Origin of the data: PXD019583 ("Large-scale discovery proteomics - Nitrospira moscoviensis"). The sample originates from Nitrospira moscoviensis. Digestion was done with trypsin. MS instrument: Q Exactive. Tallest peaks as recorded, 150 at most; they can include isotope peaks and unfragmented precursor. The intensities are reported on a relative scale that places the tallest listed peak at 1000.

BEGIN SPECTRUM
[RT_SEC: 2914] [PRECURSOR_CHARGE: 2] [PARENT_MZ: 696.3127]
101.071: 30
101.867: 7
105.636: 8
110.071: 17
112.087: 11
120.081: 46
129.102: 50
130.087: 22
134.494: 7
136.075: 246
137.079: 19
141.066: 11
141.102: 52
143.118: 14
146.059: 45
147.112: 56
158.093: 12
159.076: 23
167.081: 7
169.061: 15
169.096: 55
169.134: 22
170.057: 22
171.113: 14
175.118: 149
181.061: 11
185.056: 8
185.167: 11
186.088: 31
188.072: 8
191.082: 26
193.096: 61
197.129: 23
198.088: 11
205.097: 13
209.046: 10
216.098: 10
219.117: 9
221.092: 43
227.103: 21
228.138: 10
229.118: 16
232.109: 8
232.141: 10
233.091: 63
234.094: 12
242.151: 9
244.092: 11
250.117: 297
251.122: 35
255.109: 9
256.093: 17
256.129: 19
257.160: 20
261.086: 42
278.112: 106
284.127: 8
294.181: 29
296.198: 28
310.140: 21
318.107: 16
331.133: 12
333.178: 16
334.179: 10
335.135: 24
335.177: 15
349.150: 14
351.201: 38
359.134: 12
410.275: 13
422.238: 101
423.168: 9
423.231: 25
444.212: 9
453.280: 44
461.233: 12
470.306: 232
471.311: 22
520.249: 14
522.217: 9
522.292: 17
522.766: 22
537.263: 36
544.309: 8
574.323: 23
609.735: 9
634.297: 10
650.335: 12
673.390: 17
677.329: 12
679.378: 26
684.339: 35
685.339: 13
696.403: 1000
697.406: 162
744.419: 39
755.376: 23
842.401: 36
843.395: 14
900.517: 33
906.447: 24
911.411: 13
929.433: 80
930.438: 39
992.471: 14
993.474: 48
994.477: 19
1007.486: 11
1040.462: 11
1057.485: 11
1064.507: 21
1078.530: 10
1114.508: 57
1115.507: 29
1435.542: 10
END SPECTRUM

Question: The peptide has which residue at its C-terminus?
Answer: Lysine [K].

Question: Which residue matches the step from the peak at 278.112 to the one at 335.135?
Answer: The spacing comes out at 57.023. That corresponds to glycine (G), residue mass 57.021.

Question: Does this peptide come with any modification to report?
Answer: Negative.

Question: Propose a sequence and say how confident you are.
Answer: NYGQSSAFDAGFK - 0.99

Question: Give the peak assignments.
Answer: 101.071 [immonium Q]; 120.081 [immonium F]; 129.102 [y1-H2O+]; 130.087 [y1-NH3+]; 136.075 [immonium Y]; 137.079 [immonium Y iso1]; 141.066 [int. SA-H2O]; 147.112 [y1+]; 158.093 [int. GQ-CO]; 159.076 [int. SA]; 186.088 [int. GQ]; 193.096 [int. YG-CO]; 198.088 [int. QS-H2O]; 205.097 [int. GF]; 216.098 [int. QS]; 221.092 [int. YG]; 244.092 [int. DAG]; 250.117 [a2+]; 251.122 [a2+ iso1]; 261.086 [b2-NH3+]; 278.112 [b2+]; 294.181 [y2+]; 318.107 [b3-NH3+]; 335.135 [b3+]; 349.150 [int. YGQ]; 351.201 [y3+]; 422.238 [y4+]; 520.249 [y10-H2O++]; 537.263 [y5+]; 684.339 [y6+]; 685.339 [y6+ iso1]; 755.376 [y7+]; 842.401 [y8+]; 911.411 [y9-H2O+]; 929.433 [y9+]; 930.438 [y9+ iso1]; 1040.462 [y10-NH3+]; 1057.485 [y10+]; 1114.508 [y11+]; 1115.507 [y11+ iso1]

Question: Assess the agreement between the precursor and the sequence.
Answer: Calculation gives m/z 696.3149, hence an error of -3.2 ppm.

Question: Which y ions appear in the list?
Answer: y1, y2, y3, y4, y5, y6, y7, y8, y9, y10 and y11.